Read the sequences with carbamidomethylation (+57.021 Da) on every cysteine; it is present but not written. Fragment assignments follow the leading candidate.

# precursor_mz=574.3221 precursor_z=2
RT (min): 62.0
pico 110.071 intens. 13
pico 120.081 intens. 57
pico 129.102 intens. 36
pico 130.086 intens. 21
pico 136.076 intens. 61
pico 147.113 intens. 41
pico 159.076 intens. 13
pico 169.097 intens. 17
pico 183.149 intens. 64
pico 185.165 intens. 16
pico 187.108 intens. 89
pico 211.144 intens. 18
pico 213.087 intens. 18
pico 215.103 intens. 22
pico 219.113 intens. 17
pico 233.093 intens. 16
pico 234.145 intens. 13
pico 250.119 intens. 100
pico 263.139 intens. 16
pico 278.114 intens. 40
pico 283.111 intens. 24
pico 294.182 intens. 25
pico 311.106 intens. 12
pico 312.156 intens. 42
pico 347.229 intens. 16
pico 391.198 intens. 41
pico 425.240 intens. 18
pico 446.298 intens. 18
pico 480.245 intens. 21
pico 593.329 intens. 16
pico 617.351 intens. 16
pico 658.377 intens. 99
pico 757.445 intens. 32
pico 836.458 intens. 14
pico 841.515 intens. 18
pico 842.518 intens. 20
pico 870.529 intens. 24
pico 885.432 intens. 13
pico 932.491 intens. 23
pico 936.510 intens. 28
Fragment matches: 250.119 a2, 658.377 y6, 187.108 internal DV-CO, 136.076 imm. Y, 312.156 internal VPD, 147.113 y1, 391.198 b3, 278.114 b2, 129.102 y1-H2O, 757.445 y7, 870.529 y8, 215.103 internal DV, 130.086 y1-NH3, 425.240 internal LVPD, 446.298 y4, 213.087 internal PD, 347.229 y3, 234.145 y2
Best hit: NYLVPDVLSK (confidence 99%)
Calculated monoisotopic mass: 1146.6285 Da; Error: +1.0 ppm; Share of listed intensity explained: 61%; Bonds covered: 7 of 9; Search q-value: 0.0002; Observed mass: 1146.630 Da; Residues the ladder does not order: N1-Y2, P5-D6

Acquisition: Proteolysis: trypsin. Fragmentation by HCD; spectra measured on Orbitrap Exploris 480.